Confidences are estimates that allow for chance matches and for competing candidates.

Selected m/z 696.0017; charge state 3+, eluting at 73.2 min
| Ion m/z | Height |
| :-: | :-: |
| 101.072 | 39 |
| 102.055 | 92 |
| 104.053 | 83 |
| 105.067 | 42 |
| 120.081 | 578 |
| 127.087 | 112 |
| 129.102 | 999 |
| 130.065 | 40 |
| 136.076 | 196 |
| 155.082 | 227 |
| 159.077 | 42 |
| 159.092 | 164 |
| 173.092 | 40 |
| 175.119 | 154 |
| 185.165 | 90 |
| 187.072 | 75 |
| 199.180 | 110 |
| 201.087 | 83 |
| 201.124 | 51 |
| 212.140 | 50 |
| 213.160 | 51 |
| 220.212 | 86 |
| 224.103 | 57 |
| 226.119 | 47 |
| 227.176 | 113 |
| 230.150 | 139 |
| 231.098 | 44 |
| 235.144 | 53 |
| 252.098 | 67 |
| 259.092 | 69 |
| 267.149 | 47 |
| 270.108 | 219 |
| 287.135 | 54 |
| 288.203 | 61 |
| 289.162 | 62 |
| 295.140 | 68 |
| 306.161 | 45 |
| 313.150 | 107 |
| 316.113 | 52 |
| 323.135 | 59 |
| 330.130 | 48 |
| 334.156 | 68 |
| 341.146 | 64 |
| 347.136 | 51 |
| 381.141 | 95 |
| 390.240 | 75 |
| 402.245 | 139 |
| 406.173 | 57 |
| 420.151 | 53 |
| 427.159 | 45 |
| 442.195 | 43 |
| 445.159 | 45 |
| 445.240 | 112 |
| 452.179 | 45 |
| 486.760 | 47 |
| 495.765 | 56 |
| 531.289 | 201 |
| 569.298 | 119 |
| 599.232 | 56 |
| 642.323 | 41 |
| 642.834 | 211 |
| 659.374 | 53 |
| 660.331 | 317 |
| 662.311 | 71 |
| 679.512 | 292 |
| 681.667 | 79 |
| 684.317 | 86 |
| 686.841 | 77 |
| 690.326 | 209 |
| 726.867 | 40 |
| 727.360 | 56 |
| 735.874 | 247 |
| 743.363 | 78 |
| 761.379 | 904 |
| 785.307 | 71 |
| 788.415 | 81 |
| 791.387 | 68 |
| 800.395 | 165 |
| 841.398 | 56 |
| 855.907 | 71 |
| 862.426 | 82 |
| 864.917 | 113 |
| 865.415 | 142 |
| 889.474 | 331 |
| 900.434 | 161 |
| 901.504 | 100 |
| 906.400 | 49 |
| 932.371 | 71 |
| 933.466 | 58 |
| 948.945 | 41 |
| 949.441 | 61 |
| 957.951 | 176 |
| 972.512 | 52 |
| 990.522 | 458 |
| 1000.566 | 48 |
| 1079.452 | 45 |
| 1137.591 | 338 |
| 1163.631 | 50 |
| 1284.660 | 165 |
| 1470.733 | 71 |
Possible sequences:
#1 [+43.0058]-KDAEEWFFTKTEELNR - probable, 90%
Mass error: +1.4 ppm
Share of listed intensity explained: 63%
Backbone bonds with an ion: 15 of 15
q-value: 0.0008
Order not shown by the fragments: none
Fragment assignments: 175.119 -> y1 | 289.162 -> y2 | 402.245 -> y3 | 531.289 -> y4 | 660.331 -> y5 | 761.379 -> y6 | 889.474 -> y7 | 445.240 -> y7^2+ | 990.522 -> y8 | 495.765 -> y8^2+ | 1137.591 -> y9 | 569.298 -> y9^2+ | 1284.660 -> y10 | 642.834 -> y10^2+ | 1470.733 -> y11 | 735.874 -> y11^2+ | 800.395 -> y12^2+ | 864.917 -> y13^2+ | 900.434 -> y14^2+ | 957.951 -> y15^2+ | 287.135 -> b2 | 642.323 -> y5-H2O | 743.363 -> y6-H2O | 972.512 -> y8-H2O | 486.760 -> y8-H2O^2+ | 726.867 -> y11-H2O^2+ | 727.360 -> y11-NH3^2+ | 791.387 -> y12-H2O^2+ | 855.907 -> y13-H2O^2+ | 948.945 -> y15-H2O^2+ | 949.441 -> y15-NH3^2+ | 270.108 -> b2-NH3 | 341.146 -> b3-NH3 | 599.232 -> b5-NH3 | 785.307 -> b6-NH3 | 932.371 -> b7-NH3 | 1079.452 -> b8-NH3 | 690.326 -> parent-NH3^3+ | 159.077 -> internal DA-CO | 173.092 -> internal AE-CO | 187.072 -> internal DA | 201.087 -> internal AE | 212.140 -> internal TK-H2O | 230.150 -> internal TK | 231.098 -> internal TE | 259.092 -> internal EE | 306.161 -> internal WF-CO | 316.113 -> internal DAE | 330.130 -> internal AEE | 334.156 -> internal WF | 445.159 -> internal DAEE | 102.055 -> immonium E | 120.081 -> immonium F | 159.092 -> immonium W | 865.415 -> y13^2+ 13C

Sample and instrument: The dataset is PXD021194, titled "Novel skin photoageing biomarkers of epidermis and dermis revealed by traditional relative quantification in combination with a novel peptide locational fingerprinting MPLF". Origin (species): Homo sapiens. Recorded for this sample: material: skin epidermis. Protein digestion was performed with trypsin. These are HCD spectra acquired on Q Exactive.